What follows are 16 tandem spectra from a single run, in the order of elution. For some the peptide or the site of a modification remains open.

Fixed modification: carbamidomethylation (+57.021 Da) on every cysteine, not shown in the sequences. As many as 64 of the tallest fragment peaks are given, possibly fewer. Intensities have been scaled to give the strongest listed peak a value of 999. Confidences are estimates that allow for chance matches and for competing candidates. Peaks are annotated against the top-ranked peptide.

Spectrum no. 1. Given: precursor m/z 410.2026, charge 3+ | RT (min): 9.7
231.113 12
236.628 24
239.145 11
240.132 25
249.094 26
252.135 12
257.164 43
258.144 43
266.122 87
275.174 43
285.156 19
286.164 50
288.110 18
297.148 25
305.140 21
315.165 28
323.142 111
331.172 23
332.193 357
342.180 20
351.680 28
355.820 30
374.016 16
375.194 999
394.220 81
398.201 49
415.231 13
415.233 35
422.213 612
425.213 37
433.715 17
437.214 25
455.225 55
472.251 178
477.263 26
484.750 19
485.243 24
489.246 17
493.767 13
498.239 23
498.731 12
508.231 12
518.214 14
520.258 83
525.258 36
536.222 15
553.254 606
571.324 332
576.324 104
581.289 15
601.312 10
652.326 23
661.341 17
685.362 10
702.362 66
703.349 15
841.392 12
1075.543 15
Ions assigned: -
Candidate peptides: no peptide assigned

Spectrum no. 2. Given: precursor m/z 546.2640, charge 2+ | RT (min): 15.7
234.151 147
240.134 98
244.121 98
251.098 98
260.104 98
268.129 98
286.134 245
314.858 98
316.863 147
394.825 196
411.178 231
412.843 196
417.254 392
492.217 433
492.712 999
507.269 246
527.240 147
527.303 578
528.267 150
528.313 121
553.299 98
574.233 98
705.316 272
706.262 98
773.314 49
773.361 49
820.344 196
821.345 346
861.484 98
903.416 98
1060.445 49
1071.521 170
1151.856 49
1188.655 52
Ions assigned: -
Candidate peptides: unassigned

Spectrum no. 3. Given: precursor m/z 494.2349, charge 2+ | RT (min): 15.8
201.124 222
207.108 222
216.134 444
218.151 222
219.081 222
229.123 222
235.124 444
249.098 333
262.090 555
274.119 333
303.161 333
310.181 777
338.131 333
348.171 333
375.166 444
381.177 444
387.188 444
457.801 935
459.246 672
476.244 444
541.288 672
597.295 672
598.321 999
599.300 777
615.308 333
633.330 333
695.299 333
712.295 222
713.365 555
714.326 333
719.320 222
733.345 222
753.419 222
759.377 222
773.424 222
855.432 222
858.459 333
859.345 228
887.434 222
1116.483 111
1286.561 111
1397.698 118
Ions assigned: -
Candidate peptides: unidentified

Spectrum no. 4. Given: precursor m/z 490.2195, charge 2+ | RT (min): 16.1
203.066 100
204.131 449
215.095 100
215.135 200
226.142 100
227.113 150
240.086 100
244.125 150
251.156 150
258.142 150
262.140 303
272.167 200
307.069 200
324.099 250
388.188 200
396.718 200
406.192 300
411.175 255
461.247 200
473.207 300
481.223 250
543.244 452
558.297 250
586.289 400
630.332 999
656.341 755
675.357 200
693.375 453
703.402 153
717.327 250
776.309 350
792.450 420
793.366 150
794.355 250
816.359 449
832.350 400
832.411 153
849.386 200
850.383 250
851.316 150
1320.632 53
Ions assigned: -
Candidate peptides: unidentified

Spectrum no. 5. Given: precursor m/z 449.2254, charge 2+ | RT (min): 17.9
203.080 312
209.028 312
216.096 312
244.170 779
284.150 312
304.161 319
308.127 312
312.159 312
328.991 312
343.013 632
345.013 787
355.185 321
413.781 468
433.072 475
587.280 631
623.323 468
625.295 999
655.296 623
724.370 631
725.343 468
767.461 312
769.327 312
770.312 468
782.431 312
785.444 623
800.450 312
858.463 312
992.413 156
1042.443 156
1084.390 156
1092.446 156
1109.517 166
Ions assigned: -
Candidate peptides: unknown

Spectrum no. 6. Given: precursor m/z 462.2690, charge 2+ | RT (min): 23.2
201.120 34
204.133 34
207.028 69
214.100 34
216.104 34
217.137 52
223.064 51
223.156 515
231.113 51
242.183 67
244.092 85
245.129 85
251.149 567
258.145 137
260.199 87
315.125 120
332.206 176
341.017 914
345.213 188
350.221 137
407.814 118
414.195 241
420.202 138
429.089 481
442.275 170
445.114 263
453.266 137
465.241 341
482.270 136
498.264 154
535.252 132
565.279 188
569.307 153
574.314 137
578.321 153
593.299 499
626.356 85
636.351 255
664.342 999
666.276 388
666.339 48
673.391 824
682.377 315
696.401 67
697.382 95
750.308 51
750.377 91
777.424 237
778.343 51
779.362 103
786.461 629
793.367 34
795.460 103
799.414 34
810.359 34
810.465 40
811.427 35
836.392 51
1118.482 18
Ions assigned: -
Candidate peptides: not identified

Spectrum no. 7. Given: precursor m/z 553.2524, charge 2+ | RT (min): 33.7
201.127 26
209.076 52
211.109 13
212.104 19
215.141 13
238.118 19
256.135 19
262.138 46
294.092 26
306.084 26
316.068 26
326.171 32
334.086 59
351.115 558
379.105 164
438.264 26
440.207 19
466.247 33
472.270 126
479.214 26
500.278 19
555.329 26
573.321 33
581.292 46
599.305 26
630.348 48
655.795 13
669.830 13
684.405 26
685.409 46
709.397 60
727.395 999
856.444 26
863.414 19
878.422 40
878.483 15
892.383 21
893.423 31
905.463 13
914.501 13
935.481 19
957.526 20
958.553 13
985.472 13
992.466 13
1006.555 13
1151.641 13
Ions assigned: -
Candidate peptides: none found

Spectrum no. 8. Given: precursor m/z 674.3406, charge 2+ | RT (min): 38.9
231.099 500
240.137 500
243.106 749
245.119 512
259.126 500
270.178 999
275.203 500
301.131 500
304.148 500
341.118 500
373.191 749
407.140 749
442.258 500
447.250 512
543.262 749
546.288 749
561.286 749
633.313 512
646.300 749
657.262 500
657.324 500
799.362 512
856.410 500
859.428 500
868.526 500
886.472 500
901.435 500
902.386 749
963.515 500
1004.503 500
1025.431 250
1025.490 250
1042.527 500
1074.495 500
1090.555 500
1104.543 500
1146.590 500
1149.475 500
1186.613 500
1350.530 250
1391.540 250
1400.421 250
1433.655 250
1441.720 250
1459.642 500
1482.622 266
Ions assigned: -
Candidate peptides: unidentified

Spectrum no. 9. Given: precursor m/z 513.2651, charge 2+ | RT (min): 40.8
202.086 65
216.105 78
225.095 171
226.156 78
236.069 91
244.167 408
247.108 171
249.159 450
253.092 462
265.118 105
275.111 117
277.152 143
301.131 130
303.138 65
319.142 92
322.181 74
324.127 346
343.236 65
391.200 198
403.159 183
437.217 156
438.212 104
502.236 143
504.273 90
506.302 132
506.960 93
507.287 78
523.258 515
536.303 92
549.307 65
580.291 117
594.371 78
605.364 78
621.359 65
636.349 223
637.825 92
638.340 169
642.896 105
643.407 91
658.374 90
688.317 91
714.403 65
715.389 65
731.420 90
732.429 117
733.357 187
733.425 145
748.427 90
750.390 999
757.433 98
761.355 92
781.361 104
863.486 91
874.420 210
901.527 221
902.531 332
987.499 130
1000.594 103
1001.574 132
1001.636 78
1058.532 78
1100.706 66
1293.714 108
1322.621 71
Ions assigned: 244.167 -> y2+ | 343.236 -> y3+ | 506.302 -> y4+ | 605.364 -> y5+ | 733.425 -> y6+ | 226.156 -> y2-H2O+ | 403.159 -> b3-H2O+ | 502.236 -> b4-H2O+ | 265.118 -> a2+ | 504.273 -> precursor-H2O++
Candidate peptides:
1) EYQVYVPK (very likely, 90%)

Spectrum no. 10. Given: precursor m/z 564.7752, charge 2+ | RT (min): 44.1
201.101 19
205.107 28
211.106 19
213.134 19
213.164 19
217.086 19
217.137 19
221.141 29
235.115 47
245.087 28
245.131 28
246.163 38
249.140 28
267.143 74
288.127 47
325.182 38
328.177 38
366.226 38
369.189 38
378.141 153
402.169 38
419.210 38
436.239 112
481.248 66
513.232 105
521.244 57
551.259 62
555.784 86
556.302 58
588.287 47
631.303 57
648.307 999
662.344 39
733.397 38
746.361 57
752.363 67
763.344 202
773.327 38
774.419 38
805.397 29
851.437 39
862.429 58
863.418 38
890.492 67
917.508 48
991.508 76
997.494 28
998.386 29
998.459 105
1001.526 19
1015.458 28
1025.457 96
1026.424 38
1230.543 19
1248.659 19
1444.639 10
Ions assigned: -
Candidate peptides: no confident match

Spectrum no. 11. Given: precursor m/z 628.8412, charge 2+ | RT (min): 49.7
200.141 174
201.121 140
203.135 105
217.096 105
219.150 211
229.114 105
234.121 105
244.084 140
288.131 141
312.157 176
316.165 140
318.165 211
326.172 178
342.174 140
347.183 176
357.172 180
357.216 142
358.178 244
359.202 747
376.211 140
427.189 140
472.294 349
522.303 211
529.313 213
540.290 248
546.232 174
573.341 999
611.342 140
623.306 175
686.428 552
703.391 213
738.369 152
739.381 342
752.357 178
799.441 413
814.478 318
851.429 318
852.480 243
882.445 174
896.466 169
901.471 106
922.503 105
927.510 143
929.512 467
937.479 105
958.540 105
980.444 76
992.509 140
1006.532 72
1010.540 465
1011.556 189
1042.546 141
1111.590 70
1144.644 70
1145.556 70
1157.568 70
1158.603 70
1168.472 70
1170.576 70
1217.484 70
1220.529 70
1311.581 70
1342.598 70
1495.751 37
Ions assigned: -
Candidate peptides: no reliable match

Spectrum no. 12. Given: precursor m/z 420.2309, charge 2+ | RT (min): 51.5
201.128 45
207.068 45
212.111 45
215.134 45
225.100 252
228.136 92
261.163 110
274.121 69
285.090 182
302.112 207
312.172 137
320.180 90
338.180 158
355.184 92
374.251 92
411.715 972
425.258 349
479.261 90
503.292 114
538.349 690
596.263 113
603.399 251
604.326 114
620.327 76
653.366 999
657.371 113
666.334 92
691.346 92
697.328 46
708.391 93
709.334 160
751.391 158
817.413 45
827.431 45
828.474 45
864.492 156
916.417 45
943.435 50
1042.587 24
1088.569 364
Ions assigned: -
Candidate peptides: unassigned

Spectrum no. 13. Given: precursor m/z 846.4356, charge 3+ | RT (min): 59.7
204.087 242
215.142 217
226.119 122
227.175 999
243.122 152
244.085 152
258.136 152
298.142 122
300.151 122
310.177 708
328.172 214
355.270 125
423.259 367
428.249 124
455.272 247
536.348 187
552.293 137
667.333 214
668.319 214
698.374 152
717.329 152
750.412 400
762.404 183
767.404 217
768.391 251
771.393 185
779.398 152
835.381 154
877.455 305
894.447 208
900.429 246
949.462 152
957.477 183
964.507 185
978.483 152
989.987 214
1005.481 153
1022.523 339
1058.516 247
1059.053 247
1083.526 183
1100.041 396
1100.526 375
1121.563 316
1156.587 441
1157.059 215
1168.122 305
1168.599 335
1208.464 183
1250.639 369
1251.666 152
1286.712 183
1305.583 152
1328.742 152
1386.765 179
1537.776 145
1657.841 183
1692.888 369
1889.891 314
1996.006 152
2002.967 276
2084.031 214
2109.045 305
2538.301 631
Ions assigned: -
Candidate peptides: unidentified

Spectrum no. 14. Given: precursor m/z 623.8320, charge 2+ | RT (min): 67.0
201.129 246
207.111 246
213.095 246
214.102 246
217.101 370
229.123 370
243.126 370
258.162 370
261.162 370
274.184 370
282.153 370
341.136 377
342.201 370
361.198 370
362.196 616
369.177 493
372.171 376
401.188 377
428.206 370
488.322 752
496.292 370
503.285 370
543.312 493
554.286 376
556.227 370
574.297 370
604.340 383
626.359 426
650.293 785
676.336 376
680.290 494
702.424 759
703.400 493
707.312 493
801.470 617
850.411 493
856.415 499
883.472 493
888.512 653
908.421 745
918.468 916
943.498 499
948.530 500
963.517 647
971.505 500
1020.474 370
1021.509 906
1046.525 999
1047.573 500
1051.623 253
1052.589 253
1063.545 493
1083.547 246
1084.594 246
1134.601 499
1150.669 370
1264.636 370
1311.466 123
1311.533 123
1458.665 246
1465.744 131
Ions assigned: -
Candidate peptides: not identified

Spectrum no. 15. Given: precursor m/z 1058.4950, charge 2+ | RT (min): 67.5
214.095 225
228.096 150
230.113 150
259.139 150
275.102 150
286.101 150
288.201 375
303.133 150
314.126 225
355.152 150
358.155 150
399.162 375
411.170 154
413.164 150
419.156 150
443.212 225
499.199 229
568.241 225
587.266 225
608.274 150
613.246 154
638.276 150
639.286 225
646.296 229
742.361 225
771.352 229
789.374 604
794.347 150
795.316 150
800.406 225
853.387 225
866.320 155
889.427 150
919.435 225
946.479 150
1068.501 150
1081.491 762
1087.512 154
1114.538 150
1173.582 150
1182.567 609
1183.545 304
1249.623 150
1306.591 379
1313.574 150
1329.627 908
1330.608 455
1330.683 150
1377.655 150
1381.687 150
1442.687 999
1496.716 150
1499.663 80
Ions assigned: 288.201 -> y2+ | 789.374 -> y7+ | 1081.491 -> y9+ | 1329.627 -> y11+ | 1442.687 -> y12+ | 303.133 -> b3+ | 1496.716 -> y13-NH3+ | 286.101 -> b3-NH3+ | 399.162 -> b4-H2O+
Candidate peptides:
1) SNTNWALFTYEGNTNDIR (likely, 80%)

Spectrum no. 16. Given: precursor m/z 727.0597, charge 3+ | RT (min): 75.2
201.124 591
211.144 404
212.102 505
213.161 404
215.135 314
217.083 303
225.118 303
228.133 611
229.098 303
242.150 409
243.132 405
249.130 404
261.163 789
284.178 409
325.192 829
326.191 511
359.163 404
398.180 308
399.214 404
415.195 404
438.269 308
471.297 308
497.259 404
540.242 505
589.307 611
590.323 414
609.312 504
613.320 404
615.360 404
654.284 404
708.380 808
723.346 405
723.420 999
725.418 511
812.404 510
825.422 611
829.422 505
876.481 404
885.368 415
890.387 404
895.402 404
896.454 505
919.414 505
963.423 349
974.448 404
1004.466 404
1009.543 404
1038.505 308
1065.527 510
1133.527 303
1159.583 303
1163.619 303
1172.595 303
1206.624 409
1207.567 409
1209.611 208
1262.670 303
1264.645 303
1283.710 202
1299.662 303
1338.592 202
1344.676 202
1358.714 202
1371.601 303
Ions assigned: -
Candidate peptides: unidentified

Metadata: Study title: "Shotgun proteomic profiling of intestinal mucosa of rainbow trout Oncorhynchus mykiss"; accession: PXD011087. The sample is from Oncorhynchus mykiss. Rainbow trout were bath-exposed to Yersinia ruckeri biotype 1 (CSF007-82) or biotype 2 (A7959-11), or mock-exposed to sterile broth, and the posterior intestinal mucosa was sampled to profile proteome changes. Pools of three fish form three biological replicates per group; these runs are the information-dependent acquisition runs at 3 days post exposure. The digesting enzyme was trypsin. Tandem mass spectra were obtained on TripleTOF 5600.